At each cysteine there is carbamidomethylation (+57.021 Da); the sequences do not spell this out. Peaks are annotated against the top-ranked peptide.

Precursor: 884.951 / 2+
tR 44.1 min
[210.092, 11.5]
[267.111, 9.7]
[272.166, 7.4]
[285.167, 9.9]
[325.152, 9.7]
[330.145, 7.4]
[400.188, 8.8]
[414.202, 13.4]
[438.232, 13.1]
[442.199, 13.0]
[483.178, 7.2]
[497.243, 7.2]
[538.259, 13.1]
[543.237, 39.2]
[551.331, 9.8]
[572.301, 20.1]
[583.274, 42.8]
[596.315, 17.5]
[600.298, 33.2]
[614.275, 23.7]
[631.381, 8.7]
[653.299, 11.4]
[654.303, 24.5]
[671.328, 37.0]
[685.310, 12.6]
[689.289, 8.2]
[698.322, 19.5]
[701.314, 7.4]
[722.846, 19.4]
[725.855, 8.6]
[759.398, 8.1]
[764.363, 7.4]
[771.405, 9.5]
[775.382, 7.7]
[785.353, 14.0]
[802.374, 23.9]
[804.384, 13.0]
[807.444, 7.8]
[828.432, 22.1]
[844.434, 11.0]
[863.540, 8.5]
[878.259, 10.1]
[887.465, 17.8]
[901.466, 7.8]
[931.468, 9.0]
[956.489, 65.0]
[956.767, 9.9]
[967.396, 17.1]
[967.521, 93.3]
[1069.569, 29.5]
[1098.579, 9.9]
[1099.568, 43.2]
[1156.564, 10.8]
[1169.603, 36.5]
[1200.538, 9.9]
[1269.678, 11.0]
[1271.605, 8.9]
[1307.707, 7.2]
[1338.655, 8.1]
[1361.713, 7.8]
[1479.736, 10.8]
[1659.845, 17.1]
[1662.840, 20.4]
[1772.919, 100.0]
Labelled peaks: 967.521 is y8+, 1098.579 is y9+, 1169.603 is y10+, 600.298 is b6+, 671.328 is b7+, 802.374 is b8+, 1338.655 is b12+, 1479.736 is y13-H2O+, 583.274 is b6-NH3+, 654.303 is b7-NH3+, 785.353 is b8-NH3+, 572.301 is a6+
Match: SALDNVAMPLYYQGVK [fairly confident]
Chemical formula: C80H125N19O24S
Calculated monoisotopic mass: 1767.8866 Da
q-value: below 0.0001
Observed mass: 1767.887 Da
Residues the ladder does not order: S1-V6, P9-Y12, Q13-K16
Further peaks fit a co-eluting peptide: ADNLEASLGAGGYFLGSK [z=2] - 543.237 is b5+, 614.275 is b6+, 701.314 is b7+, 771.405 is y7+, 956.489 is y10+, 1069.569 is y11+

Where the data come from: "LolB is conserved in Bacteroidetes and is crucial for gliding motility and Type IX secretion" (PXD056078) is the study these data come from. The sample derives from Flavobacterium johnsoniae. Proteins were proteolysed with trypsin. The measurements were made on timsTOF Pro.